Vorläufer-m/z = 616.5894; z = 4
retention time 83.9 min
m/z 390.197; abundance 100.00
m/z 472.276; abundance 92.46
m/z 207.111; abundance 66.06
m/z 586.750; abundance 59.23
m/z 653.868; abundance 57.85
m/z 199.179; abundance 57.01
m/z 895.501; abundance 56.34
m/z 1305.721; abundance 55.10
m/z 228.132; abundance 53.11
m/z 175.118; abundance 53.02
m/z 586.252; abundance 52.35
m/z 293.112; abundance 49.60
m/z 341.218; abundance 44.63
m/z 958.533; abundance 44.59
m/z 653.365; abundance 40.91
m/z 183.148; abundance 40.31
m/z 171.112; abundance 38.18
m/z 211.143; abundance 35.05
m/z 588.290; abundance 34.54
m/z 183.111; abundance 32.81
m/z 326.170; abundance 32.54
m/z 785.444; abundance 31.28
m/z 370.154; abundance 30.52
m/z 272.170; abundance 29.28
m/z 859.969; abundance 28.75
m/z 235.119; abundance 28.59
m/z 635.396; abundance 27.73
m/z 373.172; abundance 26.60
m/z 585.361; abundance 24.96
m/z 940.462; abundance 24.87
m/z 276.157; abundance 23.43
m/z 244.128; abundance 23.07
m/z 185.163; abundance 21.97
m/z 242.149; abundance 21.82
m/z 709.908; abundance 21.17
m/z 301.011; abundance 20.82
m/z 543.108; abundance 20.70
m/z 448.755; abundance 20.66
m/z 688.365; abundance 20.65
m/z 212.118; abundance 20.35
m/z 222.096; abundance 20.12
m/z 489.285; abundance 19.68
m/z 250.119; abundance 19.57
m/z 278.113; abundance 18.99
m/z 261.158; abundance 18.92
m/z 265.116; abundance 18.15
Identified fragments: 175.118 -> y1 +R | 272.170 -> y2 +P | 635.396 -> y5 +HLI | 958.533 -> y7 +HW | 1305.721 -> y10 +PHI | 653.365 -> y10^2 | 709.908 -> y11^2 +L | 228.132 -> b2 +IN | 653.868 -> y10^2+i
Best candidate: INYELLGNQLPHIHWHLIPR (90%)
Formula: C116H175N33O27; Cleavages seen: 7 of 19; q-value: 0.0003; From protein: HIT domain-containing protein (NITMOv2_0795, A0A0K2G8G5); Species: Nitrospira moscoviensis; Order taken from the database: I1-N2, Y3-Q9, P11-I13, H14-W15, H16-I18

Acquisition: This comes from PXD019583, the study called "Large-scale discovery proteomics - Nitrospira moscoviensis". Sampled organism(s): Nitrospira moscoviensis. Sample details: run type: fraction series; strain: M-1; genome: NZ_CP011801.1; material: cells; medium: NOB mineral salts medium with nitrite; setting: membrane bioreactor, steady state; extract: soluble protein fraction, high pH reversed-phase fractionated; fraction: high pH fraction 8. Proteolysis: trypsin. These spectra were measured on Q Exactive.